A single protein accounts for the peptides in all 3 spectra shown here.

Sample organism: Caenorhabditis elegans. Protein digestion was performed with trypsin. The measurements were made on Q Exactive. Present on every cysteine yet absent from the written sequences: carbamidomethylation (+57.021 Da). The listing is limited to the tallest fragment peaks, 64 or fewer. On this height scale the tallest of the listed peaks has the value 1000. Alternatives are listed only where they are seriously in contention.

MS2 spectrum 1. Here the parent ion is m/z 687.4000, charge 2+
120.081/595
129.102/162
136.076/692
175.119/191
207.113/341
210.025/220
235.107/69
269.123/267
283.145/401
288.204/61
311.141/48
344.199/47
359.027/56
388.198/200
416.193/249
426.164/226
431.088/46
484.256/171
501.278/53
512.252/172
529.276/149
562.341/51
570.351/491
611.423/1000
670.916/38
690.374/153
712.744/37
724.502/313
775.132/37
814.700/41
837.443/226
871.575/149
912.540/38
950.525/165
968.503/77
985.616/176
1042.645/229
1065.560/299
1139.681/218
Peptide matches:
- AYPGNFLPLILR (99%)
Labelled peaks:
| m/z | ion |
|---|---|
| 175.119 | y1 |
| 288.204 | y2 |
| 611.423 | y5 |
| 724.502 | y6 |
| 871.575 | y7 |
| 985.616 | y8 |
| 1042.645 | y9 |
| 1139.681 | y10 |
| 570.351 | y10++ |
| 235.107 | b2 |
| 207.113 | a2 |
| 269.123 | PGN internal |
| 416.193 | PGNF internal |
| 529.276 | PGNFL internal |
| 120.081 | imm(F) |
| 136.076 | imm(Y) |
Probable co-eluting peptide: FYDLFDSSLLR/2 at m/z 688.35, with b2 311.141, b3 426.164, y6 690.374, y7 837.443, y8 950.525, y9 1065.560

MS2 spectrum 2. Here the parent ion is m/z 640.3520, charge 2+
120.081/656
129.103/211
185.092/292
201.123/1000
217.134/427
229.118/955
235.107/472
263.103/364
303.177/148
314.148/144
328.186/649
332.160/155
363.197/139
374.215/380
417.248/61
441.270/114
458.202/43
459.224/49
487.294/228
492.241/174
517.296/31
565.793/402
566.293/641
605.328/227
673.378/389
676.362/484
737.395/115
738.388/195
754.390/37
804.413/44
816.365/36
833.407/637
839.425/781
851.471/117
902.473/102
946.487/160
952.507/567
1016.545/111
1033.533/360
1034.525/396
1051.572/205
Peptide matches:
- DIVLYALESTR (99%)
Labelled peaks:
| m/z | ion |
|---|---|
| 363.197 | y3 |
| 492.241 | y4 |
| 605.328 | y5 |
| 676.362 | y6 |
| 839.425 | y7 |
| 952.507 | y8 |
| 1051.572 | y9 |
| 229.118 | b2 |
| 328.186 | b3 |
| 441.270 | b4 |
| 201.123 | a2 |
| 235.107 | YA internal |
Probable co-eluting peptide: FPSICWLAAGR/2 at m/z 639.33, with y3 303.177, b3 332.160, y4 374.215, y6 673.378, y7 833.407, y8 946.487

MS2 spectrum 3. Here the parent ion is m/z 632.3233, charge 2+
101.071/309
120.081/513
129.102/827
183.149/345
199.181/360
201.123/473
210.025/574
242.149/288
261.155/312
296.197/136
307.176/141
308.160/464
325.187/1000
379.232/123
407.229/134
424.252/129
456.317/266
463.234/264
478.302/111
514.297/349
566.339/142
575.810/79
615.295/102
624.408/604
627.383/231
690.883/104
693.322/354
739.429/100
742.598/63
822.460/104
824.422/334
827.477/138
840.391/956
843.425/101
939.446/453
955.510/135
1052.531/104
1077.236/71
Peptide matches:
- NPLVFTEAMNK (99%)
Labelled peaks:
| m/z | ion |
|---|---|
| 261.155 | y2 |
| 463.234 | y4 |
| 693.322 | y6 |
| 840.391 | y7 |
| 939.446 | y8 |
| 1052.531 | y9 |
| 325.187 | b3 |
| 424.252 | b4 |
| 129.102 | y1-H2O |
| 307.176 | b3-H2O |
| 308.160 | b3-NH3 |
| 407.229 | b4-NH3 |
| 120.081 | imm(F) |
Probable co-eluting peptide: RQPALQQFTTVLPAQAK/3 at m/z 633.03, with y5 514.297, b5 566.339, y6 627.383, b7 822.460

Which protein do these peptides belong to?
HECT-type E3 ubiquitin transferase (eel-1, U4PBY0).